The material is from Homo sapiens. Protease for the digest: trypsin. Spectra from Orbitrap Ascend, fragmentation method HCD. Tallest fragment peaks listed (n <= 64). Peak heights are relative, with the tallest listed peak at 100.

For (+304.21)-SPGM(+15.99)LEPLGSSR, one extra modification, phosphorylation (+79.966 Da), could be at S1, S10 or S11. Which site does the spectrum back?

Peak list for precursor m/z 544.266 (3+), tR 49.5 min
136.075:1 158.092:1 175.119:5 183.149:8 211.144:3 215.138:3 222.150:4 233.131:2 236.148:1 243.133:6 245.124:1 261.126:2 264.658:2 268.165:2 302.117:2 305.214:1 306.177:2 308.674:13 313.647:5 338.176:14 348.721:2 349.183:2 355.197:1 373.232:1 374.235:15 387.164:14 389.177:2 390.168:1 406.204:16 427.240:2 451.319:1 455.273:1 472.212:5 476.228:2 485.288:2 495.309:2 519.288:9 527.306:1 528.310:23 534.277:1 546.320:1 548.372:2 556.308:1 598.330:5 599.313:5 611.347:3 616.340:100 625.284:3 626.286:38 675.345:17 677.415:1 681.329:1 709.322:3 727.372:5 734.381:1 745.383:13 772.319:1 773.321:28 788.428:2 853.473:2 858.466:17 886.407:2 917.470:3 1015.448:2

The modification is assigned to S1: (+304.21)-S(+79.97)PGM(+15.99)LEPLGSSR. For y6 at 616.340, b3 at 626.286 and b4 at 773.321, S1 gives a match and placement on S10 gives none. Placement on S1 fits y6 at 616.340, b3 at 626.286 and b4 at 773.321; placement on S11 does not.

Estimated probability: 99%
Fragment assignments:
y1-17: 158.092
y1: 175.119
PL-28 internal: 183.149
PL internal: 211.144
LE-28 internal: 215.138
M(+15.99)L-28 internal: 233.131
LE internal: 243.133
y2-17: 245.124
M(+15.99)L internal: 261.126
PLG internal: 268.165
PGM(+15.99) internal: 302.117
intact tag: 305.214
y6^2+: 308.674
y3: 349.183
PLGS internal: 355.197
y4-17: 389.177
M(+15.99)LE internal: 390.168
y4: 406.204
b1: 472.212
y5: 519.288
b3-98: 528.310
y6-18: 598.330
y6-17: 599.313
y6: 616.340
b3: 626.286
b4-98: 675.345
b4-64: 709.322
y7-18: 727.372
y7: 745.383
b4: 773.321
b5-98: 788.428
y8: 858.466
b5: 886.407
b6-98: 917.470
b6: 1015.448